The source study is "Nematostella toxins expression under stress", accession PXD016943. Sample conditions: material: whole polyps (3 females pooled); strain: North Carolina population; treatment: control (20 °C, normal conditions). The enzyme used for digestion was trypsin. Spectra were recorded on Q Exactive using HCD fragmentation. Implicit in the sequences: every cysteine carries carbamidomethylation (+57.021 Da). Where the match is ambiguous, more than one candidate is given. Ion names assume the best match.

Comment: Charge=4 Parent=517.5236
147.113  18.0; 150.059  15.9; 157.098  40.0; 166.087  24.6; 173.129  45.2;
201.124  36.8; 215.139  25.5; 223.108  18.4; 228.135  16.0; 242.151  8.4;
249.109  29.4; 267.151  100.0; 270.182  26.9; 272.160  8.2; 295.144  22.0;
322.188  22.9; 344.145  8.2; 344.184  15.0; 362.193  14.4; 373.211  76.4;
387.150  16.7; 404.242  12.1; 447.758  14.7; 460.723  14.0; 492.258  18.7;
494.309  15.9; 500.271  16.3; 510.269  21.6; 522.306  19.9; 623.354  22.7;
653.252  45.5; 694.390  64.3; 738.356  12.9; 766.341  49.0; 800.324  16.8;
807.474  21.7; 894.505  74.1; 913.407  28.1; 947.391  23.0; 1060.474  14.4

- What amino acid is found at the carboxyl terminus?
  Residue: lysine (K).

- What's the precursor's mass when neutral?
  2066.065 Da = 4 × (m/z − 1.00728).

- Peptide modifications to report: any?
  Negative.

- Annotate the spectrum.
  [(147.113, "y1"), (373.211, "y3"), (510.269, "y4"), (623.354, "y5"), (694.390, "y6"), (807.474, "y7"), (404.242, "y7++"), (894.505, "y8"), (447.758, "y8++"), (295.144, "b2"), (947.391, "b8"), (1060.474, "b9"), (492.258, "y4-H2O"), (267.151, "a2"), (173.129, "int(IS-CO)"), (201.124, "int(IS)"), (272.160, "int(SLA)"), (322.188, "int(ALH)"), (344.145, "int(DDI)")]

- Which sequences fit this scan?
  FFLGHDDDIISLALHPEK (confidence 99%)